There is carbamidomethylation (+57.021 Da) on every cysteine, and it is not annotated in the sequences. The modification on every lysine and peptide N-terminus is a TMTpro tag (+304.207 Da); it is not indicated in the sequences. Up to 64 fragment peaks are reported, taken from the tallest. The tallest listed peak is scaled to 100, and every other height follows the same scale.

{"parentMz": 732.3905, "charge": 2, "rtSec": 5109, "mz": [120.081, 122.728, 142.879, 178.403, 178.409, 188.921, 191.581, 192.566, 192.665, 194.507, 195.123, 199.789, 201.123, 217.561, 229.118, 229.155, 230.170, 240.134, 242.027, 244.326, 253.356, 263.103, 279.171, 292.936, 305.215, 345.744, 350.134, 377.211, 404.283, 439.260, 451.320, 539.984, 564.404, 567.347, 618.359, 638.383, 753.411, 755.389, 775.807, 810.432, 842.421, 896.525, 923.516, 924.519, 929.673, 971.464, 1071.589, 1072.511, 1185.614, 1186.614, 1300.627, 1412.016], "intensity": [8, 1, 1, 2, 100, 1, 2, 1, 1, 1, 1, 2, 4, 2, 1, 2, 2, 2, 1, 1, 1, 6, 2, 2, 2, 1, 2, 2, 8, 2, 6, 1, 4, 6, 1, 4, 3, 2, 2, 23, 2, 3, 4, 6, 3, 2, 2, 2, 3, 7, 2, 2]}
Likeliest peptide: VYADGIFDLF
Confidence: very high, 99%
Other possibilities: none found
Chemical formula: C65[13C]7H103N11[15N]2O19 | Monoisotopic mass: 1462.7669 Da | Matched intensity: 26% | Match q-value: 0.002 | Precursor neutral mass: 1462.766 Da | Peptide ends: one end was not made by the enzyme
Peak labels:
120.081,F immonium
279.171,y2
305.215,cleaved tag
350.134,int YAD
404.283,b1
567.347,b2
638.383,b3
753.411,b4
810.432,b5
923.516,b6
1185.614,b8

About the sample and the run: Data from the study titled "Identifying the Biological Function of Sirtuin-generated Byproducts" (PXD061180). Sample source (organism): Homo sapiens. Recorded for this sample: strain: HCT116; material: cell lysate; extract: soluble fraction after 48-58 °C heat gradient; multiplexed treatments: water control, O-acetyl-ADP-ribose, ADP-ribose, nicotinamide, NAD, AMP (1 mM each). Digestion protease: trypsin. Recorded with HCD fragmentation (instrument: Orbitrap Fusion Lumos).